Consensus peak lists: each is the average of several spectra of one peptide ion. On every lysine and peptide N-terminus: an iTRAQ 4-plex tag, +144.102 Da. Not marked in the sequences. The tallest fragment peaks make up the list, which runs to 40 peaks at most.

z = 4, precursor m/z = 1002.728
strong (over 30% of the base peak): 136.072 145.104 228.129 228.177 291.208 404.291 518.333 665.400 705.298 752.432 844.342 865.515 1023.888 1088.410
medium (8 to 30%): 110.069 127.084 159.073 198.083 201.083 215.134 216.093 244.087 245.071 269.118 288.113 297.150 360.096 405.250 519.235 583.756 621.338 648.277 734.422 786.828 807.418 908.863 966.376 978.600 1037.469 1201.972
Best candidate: KQM[+15.9949]DDDEENYDEDDEIGGLVQSAEIISFNKL
Posterior probability: 99%
Molecular formula: C162[13C]9H267N40[15N]3O65S
Monoisotopic mass: 4006.8843 Da
Intensity explained: 84%
Bond coverage: 18 of 30
Peak assignments: 136.072 -> imm. Y, 145.104 -> tag ion, 159.073 -> SA internal, 198.083 -> QS-H2O internal, 201.083 -> AE internal, 216.093 -> QS internal, 228.129 -> VQ internal, 244.087 -> EN internal, 245.071 -> DE internal, 288.113 -> SAE internal, 360.096 -> DDE internal, 404.291 -> y2, 518.333 -> y3, 519.235 -> b6++, 583.756 -> b7++, 621.338 -> SFNK internal, 648.277 -> b8++, 665.400 -> y4, 705.298 -> b9++, 734.422 -> y5-H2O, 752.432 -> y5, 786.828 -> b10++, 807.418 -> b4, 844.342 -> b11++, 865.515 -> y6, 908.863 -> b12++, 966.376 -> b13++, 978.600 -> y7, 1023.888 -> b14++, 1037.469 -> b6, 1088.410 -> b15++, 1201.972 -> b18++

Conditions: The biological source of the sample is Plasmodium falciparum. Peptides were fragmented with HCD.